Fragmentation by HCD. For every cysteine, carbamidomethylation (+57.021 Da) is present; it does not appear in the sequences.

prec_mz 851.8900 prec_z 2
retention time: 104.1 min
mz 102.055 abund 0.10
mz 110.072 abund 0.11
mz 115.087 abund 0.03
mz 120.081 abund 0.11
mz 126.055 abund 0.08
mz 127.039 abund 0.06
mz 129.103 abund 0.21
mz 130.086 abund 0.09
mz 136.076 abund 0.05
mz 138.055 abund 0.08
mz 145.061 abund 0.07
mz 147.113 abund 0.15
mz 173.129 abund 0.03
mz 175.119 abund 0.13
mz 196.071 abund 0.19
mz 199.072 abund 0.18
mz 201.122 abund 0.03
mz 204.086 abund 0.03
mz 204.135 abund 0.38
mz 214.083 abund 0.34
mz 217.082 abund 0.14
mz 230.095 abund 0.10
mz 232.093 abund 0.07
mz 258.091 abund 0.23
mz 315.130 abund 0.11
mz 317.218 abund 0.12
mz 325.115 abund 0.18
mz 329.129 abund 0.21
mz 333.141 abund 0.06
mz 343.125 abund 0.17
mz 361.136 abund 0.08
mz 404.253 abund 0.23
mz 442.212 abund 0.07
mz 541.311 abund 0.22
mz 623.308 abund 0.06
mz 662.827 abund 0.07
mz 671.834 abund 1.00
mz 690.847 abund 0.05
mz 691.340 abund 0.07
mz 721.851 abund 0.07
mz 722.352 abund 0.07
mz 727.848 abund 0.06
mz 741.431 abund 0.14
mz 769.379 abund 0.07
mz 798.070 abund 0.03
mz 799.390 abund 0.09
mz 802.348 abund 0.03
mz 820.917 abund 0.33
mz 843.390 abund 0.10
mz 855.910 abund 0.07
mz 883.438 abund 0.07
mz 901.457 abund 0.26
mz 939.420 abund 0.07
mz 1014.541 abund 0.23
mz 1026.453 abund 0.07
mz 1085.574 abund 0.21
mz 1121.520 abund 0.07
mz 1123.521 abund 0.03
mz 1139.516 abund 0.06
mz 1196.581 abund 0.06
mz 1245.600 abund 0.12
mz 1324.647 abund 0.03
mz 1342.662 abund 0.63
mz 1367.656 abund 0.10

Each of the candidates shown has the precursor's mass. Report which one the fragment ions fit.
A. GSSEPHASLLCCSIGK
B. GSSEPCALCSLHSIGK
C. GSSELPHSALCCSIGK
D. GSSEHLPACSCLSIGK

B, GSSEPCALCSLHSIGK. b and y ions matched to peaks: 12 for A, 17 for B, 10 for C and 9 for D.

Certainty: probable
Peaks accounted for: imm(E) (102.055), imm(H) (110.072), y1-H2O (129.103), y1-NH3 (130.086), b2 (145.061), y1 (147.113), int. SL-CO (173.129), int. SE-H2O (199.072), int. SL (201.122), y2 (204.135), b3-H2O (214.083), int. SE (217.082), int. PC-CO (230.095), b3 (232.093), int. PC (258.091), y3 (317.218), int. PCA (329.129), a4 (333.141), b4-H2O (343.125), b4 (361.136), y4 (404.253), int. PCAL (442.212), y5 (541.311), y11²⁺ (623.308), y12-H2O²⁺ (662.827), y12²⁺ (671.834), y13-NH3²⁺ (727.848), y7 (741.431), b8 (802.348), precursor-NH3²⁺ (843.390), y8-H2O (883.438), y8 (901.457), y9 (1014.541), y10 (1085.574), y11 (1245.600), y12-H2O (1324.647), y12 (1342.662)